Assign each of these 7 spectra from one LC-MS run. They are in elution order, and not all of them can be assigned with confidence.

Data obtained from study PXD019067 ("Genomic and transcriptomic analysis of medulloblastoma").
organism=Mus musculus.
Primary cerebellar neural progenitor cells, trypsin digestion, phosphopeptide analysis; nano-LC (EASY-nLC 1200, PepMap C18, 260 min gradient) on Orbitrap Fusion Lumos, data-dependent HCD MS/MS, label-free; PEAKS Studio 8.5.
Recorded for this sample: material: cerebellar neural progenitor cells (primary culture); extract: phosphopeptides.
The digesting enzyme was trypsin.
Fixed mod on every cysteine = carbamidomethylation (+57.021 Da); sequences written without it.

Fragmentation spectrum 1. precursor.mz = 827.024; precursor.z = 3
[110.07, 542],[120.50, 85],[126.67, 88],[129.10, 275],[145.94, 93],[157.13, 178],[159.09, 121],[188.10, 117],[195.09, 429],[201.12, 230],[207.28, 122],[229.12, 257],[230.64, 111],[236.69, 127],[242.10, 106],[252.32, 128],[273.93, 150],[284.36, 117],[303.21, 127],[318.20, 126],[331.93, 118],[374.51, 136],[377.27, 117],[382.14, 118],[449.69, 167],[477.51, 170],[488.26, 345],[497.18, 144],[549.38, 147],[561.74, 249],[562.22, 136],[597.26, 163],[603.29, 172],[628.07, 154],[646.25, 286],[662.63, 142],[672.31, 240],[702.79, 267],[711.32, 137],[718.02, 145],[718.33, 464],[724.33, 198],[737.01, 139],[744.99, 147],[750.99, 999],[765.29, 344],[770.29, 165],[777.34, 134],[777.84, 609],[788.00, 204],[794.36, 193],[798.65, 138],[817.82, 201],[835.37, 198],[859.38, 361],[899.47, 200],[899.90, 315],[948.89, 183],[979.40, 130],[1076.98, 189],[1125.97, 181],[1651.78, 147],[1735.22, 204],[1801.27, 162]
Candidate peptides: {"VEPAWHDQDETSSVKS[+79.9663]DGAGGAR": "highly likely"}
Cleavages seen: 7 of 22 | Protein: La-related protein 1 (Larp1, Q6ZQ58) | Observed mass: 2478.050 Da
Interpreted peaks:
H immonium	110.07
W immonium	159.09
a2	201.12
b2	229.12
y9²⁺	449.69
y6	488.26
y7	603.29
y8-H3PO4	672.31
y21³⁺	750.99
y8	770.29
prec-H3PO4³⁺	794.36
b7	835.37
y10-H3PO4	899.47
y18-H3PO4²⁺	899.90
y18²⁺	948.89
y21-H3PO4²⁺	1076.98
y21²⁺	1125.97

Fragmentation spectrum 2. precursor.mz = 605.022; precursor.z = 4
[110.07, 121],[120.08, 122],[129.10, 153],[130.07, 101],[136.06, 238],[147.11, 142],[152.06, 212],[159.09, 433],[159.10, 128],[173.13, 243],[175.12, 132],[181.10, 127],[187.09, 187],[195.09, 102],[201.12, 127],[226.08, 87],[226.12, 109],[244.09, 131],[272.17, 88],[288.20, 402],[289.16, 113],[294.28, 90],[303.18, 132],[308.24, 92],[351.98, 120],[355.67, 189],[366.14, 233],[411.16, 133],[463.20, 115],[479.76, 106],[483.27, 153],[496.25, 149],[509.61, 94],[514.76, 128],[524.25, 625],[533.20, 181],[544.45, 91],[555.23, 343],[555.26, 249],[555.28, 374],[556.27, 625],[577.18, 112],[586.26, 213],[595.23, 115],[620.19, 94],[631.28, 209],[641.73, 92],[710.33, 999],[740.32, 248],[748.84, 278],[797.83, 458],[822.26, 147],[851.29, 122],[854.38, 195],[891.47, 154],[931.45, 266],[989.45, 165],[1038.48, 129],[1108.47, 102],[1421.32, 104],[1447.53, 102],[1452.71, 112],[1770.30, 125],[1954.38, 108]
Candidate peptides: {"HGTDLWIDSMNSAPSHS[+79.9663]PEKK": "more likely than not", "HGTDLWIDSMNSAPS[+79.9663]HSPEKK": "less likely"}
Protein: ADP-ribosylation factor GTPase-activating protein 2 (Arfgap2, Q99K28) | Observed mass: 2416.059 Da
Interpreted peaks, assuming the first:
H immonium	110.07
y1-H2O	129.10
y1	147.11
W immonium	159.09
b2	195.09
b6²⁺	355.67
b4	411.16
a5	496.25
b5	524.25
y11²⁺	631.28
b6	710.33
y13²⁺	740.32
y14-H3PO4²⁺	748.84
y14²⁺	797.83
y15²⁺	854.38
y8-H3PO4	891.47
y8	989.45

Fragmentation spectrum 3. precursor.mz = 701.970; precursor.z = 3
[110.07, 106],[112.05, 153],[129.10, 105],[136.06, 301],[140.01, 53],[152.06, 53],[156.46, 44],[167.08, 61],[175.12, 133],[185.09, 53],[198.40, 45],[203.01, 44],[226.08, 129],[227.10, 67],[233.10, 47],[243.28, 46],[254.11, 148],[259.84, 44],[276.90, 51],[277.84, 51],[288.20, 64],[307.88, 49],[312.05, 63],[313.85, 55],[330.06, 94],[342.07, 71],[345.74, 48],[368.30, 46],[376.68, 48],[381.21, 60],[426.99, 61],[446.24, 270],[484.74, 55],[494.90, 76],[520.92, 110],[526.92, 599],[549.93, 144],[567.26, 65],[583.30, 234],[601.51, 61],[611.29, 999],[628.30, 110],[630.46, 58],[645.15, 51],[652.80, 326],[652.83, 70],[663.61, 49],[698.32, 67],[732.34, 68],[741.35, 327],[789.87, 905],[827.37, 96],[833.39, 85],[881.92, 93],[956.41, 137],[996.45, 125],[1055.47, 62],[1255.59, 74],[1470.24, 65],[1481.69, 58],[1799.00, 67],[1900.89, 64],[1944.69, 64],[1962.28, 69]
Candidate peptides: {"SSS[+79.9663]PSPPESLVEEDHPSSR": "about even", "S[+79.9663]SSPSPPESLVEEDHPSSR": "less likely", "SS[+79.9663]SPSPPESLVEEDHPSSR": "less likely"}
Protein: Transducin-like enhancer protein 2 (Tle2, Q9WVB2) | Observed mass: 2102.888 Da
Interpreted peaks, assuming the first:
H immonium	110.07
y1	175.12
b3	342.07
y4	446.24
y5	583.30
y11²⁺	628.30
y6	698.32
y13-H2O²⁺	732.34
y13²⁺	741.35
y14²⁺	789.87
y7	827.37
y15²⁺	833.39
y16²⁺	881.92
y8	956.41
y9	1055.47
y11	1255.59
y13	1481.69

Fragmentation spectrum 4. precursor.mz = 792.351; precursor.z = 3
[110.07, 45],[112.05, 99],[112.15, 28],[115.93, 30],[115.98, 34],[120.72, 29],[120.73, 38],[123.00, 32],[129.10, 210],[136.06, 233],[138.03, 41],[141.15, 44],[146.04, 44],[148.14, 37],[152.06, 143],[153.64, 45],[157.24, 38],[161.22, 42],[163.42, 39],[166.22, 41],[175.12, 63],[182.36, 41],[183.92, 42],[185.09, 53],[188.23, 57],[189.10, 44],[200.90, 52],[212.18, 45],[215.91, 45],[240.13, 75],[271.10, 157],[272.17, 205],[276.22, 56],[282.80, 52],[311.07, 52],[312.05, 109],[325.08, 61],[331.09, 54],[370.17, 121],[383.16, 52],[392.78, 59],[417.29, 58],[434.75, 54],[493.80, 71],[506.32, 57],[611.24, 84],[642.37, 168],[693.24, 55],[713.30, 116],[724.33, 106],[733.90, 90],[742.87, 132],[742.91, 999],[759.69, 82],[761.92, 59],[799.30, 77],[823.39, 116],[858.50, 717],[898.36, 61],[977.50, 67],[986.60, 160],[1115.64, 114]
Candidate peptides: {"TDHGAEIVYKS[+79.9663]PVVSGDTS[+79.9663]PR": "about even", "TDHGAEIVYKS[+79.9663]PVVS[+79.9663]GDTSPR": "less likely", "TDHGAEIVYKS[+79.9663]PVVSGDT[+79.9663]SPR": "less likely"}
Protein: Microtubule-associated protein tau (Mapt, P10637) | Observed mass: 2374.031 Da
Interpreted peaks, assuming the first:
H immonium	110.07
y1	175.12
y2	272.17
b6	611.24
b7	724.33
prec-H3PO4³⁺	759.69
y7	799.30
b8	823.39
y8	898.36

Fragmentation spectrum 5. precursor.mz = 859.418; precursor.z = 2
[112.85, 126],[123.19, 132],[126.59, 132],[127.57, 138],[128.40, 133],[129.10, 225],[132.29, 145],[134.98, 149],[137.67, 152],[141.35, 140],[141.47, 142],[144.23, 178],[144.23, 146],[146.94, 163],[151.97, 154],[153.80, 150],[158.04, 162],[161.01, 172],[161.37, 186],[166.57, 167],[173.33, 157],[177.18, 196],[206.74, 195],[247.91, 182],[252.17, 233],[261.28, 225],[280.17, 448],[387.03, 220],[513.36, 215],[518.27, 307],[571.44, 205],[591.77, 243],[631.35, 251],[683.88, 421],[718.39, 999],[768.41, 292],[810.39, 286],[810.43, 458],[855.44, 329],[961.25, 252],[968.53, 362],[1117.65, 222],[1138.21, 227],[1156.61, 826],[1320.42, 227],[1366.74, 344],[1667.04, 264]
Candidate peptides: {"SPS[+79.9663]PISTLSHLAGSAGR": "more likely than not", "S[+79.9663]PSPISTLSHLAGSAGR": "less likely"}
Protein: Metabotropic glutamate receptor 5 (Grm5, Q3UVX5) | Observed mass: 1716.821 Da
Interpreted peaks, assuming the first:
y6	518.27
y7	631.35
y14²⁺	683.88
y15-H3PO4²⁺	718.39
y8	768.41
prec-H3PO4²⁺	810.43
y9	855.44
y10	968.53
y12	1156.61
y14	1366.74

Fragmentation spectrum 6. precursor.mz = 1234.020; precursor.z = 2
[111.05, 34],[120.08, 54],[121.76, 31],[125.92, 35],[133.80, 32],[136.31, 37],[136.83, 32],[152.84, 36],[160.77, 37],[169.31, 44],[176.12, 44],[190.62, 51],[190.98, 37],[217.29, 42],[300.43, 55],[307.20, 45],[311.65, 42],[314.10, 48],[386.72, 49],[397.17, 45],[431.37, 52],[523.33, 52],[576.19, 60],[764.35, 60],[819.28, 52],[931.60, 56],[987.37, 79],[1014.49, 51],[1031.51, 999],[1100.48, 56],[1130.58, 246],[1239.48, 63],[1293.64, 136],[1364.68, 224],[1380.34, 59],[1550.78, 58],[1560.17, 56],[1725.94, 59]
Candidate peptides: {"DFS[+79.9663]DEDQSVAYVPGISTEGNTR": "highly likely"}
Cleavages seen: 6 of 21 | Observed mass: 2466.025 Da
Interpreted peaks:
F immonium	120.08
b5-H3PO4	576.19
y7	764.35
b7-H3PO4	819.28
y10-NH3	1014.49
y10	1031.51
y11	1130.58
b11-H3PO4	1239.48
y12	1293.64
y13	1364.68
y15	1550.78

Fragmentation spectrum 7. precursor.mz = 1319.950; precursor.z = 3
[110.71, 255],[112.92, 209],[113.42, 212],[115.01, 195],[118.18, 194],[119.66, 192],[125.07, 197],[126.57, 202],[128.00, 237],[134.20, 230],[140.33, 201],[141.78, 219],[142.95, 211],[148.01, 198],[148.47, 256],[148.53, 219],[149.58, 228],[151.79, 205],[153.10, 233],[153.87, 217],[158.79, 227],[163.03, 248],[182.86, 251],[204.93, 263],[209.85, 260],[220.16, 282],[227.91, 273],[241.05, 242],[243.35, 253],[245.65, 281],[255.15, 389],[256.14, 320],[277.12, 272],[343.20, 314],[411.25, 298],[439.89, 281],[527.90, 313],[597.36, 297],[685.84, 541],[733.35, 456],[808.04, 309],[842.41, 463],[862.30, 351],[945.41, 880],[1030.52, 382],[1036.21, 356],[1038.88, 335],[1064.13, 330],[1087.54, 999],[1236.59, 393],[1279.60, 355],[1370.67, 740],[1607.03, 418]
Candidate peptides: {"HSSFADTGAAPSALS[+79.9663]PESPVLATSPEPWGPSLSASPESR": "less likely", "HSSFADTGAAPSALSPES[+79.9663]PVLATSPEPWGPSLSASPESR": "less likely", "HSSFADTGAAPS[+79.9663]ALSPESPVLATSPEPWGPSLSASPESR": "less likely", "HSSFADTGAAPSALSPESPVLATS[+79.9663]PEPWGPSLSASPESR": "less likely"}
Observed mass: 3956.828 Da
Interpreted peaks, assuming the first:
y13²⁺	685.84
y7	733.35
y16²⁺	842.41
b10	945.41
y10	1030.52
y11	1087.54
y13	1370.67